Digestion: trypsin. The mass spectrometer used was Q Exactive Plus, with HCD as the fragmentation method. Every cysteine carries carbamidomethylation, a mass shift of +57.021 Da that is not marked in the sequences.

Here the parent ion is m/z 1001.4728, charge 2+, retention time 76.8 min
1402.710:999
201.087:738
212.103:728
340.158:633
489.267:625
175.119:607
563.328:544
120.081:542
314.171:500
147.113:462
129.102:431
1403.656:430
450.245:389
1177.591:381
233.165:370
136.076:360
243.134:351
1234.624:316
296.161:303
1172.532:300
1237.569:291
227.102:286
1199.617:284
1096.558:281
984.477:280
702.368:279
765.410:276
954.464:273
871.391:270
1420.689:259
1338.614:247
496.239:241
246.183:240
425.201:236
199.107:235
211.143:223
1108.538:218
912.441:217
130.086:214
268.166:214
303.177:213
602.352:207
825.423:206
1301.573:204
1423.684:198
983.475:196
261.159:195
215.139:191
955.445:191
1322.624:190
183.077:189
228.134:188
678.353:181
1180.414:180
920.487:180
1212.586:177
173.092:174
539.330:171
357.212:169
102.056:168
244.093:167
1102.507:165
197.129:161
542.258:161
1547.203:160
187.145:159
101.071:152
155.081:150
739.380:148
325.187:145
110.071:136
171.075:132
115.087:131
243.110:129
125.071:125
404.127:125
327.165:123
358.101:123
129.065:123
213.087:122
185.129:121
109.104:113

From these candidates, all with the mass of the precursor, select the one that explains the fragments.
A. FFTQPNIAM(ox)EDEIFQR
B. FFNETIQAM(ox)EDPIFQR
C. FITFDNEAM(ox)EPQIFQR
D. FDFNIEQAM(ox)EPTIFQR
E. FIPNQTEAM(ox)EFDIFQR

E; FIPNQTEAM(ox)EFDIFQR.

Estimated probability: 0.99
Identified fragments:
101.071,imm Q
102.056,imm E
120.081,imm F
175.119,y1
233.165,a2
261.159,b2
303.177,y2
325.187,internal IPN
340.158,internal PNQ
450.245,y3
563.328,y4
678.353,y5
825.423,y6
871.391,y14++
954.464,y7
984.477,b9-CH4SO
1108.538,y9-CH4SO
1172.532,y9
1301.573,y10